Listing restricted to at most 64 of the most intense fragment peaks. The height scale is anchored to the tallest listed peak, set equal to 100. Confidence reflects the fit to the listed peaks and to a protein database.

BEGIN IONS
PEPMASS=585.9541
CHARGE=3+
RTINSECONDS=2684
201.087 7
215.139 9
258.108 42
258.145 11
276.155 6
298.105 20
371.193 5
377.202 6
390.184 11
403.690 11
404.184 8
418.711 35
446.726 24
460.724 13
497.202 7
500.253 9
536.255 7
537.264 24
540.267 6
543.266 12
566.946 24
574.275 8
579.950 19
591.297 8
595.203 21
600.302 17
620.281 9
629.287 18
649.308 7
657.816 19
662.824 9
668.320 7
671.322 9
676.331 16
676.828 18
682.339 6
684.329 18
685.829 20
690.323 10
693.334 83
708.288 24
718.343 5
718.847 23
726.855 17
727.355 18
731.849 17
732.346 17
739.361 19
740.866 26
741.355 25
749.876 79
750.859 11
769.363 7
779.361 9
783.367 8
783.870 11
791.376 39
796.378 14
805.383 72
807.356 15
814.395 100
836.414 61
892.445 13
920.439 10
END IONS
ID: GAEIADIVLPGAAYTEK with a calcium ion in place of two protons (+37.947 Da); the site is not settled
Chance of being right: 0.90
Protein: NADH-ubiquinone oxidoreductase 78 kDa subunit, mitochondrial (CTHT_0005960, G0RYA1)
Marked peaks: 276.16 is y2, 377.20 is y3, 540.27 is y4, 682.34 is y6, 739.36 is y7, 836.41 is y8, 418.71 is y8++, 657.82 is y12++, 693.33 is y13++, 749.88 is y14++, 500.25 is y14+++, 814.40 is y15++, 543.27 is y15+++, 566.95 is y16+++, 258.11 is b3, 371.19 is b4, 595.20 is b6, 708.29 is b7, 807.36 is b8, 920.44 is b9, 258.15 is y2-H2O, 649.31 is y12-NH3++, 684.33 is y13-H2O++, 740.87 is y14-H2O++, 779.36 is a8, 892.45 is a9, 579.95 is precursor-H2O+++, 201.09 is internal AE

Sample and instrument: The sample derives from Thermochaetoides thermophila. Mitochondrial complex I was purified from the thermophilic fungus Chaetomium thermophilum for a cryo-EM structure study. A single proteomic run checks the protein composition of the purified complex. Experimental condition: material: purified mitochondrial complex I. The proteins were cleaved with trypsin. Recorded with HCD fragmentation (instrument: Orbitrap Fusion Lumos).